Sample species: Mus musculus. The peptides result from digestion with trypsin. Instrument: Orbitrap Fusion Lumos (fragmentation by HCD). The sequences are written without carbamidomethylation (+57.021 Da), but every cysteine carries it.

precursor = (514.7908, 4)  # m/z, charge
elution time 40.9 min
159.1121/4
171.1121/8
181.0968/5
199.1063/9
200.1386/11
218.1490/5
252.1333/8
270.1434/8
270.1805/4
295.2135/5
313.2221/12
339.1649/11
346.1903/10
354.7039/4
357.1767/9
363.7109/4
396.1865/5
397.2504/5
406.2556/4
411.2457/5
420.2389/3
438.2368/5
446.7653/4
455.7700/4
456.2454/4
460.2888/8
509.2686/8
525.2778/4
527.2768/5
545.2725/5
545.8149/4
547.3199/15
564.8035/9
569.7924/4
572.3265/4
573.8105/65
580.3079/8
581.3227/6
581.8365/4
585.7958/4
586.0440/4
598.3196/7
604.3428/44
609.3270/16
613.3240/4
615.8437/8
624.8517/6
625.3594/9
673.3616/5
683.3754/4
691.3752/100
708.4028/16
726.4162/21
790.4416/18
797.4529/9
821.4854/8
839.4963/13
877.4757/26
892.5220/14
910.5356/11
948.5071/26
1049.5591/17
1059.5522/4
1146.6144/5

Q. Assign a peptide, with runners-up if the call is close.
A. AKIPGTGTLAPTASVSGSK(gg)AK (confidence 0.99)

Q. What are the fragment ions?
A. y2 +AK = 218.1490, y3 +K(gg) = 460.2888, y4 +S = 547.3199, y5 +G = 604.3428, y6 +S = 691.3752, y6²⁺ = 346.1903, y7 +V = 790.4416, y8 +S = 877.4757, y9 +A = 948.5071, y10 +T = 1049.5591, y10²⁺ = 525.2778, y11 +P = 1146.6144, y11²⁺ = 573.8105, y12²⁺ +A = 609.3270, b2 +AK = 200.1386, b3 +I = 313.2221, b7 = 625.3594, b8 +T = 726.4162, b8²⁺ = 363.7109, b9 +L = 839.4963, b10 +A = 910.5356, b10²⁺ = 455.7700, y6-H2O = 673.3616, y11-H2O²⁺ = 564.8035, b3-H2O = 295.2135, b8-H2O = 708.4028, b8-H2O²⁺ = 354.7039, b9-H2O = 821.4854, b9-H2O²⁺ = 411.2457, b10-H2O = 892.5220, b10-H2O²⁺ = 446.7653, b12-H2O²⁺ = 545.8149, b13-NH3²⁺ = 581.8365, b14-H2O²⁺ = 624.8517, int. PT-CO = 171.1121, int. PT-H2O = 181.0968, int. PT = 199.1063, int. APT-H2O = 252.1333, int. APT = 270.1434, int. PTAS = 357.1767, int. PTASV = 456.2454

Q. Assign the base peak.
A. It is y6 at m/z 691.3752: the last 6 residues (SGSKAK), charge 1+.